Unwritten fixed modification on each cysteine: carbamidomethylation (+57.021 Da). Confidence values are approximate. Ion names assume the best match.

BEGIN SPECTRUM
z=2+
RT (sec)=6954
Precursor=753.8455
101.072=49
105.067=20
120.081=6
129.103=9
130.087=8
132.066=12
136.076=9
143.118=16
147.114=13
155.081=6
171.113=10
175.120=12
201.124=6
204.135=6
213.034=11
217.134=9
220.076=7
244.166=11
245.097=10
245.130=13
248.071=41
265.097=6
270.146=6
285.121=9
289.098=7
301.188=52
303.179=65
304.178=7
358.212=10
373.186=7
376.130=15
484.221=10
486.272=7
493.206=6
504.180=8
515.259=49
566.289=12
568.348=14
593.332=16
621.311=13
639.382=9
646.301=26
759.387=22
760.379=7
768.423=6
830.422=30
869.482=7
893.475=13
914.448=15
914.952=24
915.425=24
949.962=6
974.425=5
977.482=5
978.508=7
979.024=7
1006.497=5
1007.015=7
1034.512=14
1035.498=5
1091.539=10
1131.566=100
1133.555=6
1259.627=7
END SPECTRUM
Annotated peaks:
175.120 → y1 +R
303.179 → y2 +Q
515.259 → y4 +PD
646.301 → y5 +M
759.387 → y6 +L
830.422 → y7 +A
1034.512 → y9 +GF
1131.566 → y10 +P
566.289 → y10++
1259.627 → y11 +Q
248.071 → b2 +SC
376.130 → b3 +Q
621.311 → y11-H2O++
974.425 → b9-H2O
220.076 → a2
155.081 → internal-PG
289.098 → internal-CQ
373.186 → internal-PGFA
486.272 → internal-PGFAL
101.072 → immonium Q
120.081 → immonium F
Top candidate: SCQPGFALMPDQR, 0.99
Modifications: only the fixed ones
Precursor mass error: +0.6 ppm
Backbone bonds with an ion: 9 of 12
Species: Homo sapiens
Precursor neutral mass: 1505.676 Da
Stretches of unproven order: S1-C2, G5-F6, P10-D11

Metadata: Sample organism: Homo sapiens. Conditions of this sample: material: colorectal tissue, microdissected cells (FFPE); clinical group: adenoma. Fragmentation type: HCD.